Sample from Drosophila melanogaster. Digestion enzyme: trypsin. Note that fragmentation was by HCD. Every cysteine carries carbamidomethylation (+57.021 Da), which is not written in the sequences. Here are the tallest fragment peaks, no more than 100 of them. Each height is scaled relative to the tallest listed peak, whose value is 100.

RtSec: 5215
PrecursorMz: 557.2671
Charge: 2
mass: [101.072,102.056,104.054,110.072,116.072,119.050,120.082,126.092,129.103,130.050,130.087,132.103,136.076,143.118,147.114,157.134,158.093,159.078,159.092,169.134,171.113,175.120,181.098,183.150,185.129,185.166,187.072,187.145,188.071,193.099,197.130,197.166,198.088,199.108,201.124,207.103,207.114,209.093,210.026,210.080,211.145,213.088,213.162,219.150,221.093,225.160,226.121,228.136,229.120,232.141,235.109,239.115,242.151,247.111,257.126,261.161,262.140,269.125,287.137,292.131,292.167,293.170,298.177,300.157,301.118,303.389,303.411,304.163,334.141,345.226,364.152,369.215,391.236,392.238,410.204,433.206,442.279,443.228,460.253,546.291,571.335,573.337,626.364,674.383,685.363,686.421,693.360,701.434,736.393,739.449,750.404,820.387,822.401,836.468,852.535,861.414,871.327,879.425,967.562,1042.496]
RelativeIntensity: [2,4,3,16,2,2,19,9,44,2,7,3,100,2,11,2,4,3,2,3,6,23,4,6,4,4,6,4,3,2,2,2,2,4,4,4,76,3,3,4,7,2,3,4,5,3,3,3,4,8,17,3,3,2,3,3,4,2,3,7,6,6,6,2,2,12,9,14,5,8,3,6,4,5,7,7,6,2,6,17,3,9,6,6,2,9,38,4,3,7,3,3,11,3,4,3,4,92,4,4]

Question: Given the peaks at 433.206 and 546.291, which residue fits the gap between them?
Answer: The peaks are 113.085 apart, matching leucine or isoleucine (L/I) with residue mass 113.084.

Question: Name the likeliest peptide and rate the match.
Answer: {"AYGEFLEER": 0.99}

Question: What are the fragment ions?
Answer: 175.120 [y1 +R] | 304.163 [y2 +E] | 433.206 [y3 +E] | 546.291 [y4 +L] | 693.360 [y5 +F] | 822.401 [y6 +E] | 879.425 [y7 +G] | 1042.496 [y8 +Y] | 235.109 [b2 +AY] | 292.131 [b3 +G] | 158.093 [y1-NH3] | 287.137 [y2-NH3] | 861.414 [y7-H2O] | 207.114 [a2] | 159.078 [internal-GE-CO] | 187.072 [internal-GE] | 193.099 [internal-YG-CO] | 221.093 [internal-YG] | 261.161 [internal-FL] | 334.141 [internal-GEF] | 102.056 [immonium E] | 120.082 [immonium F] | 136.076 [immonium Y]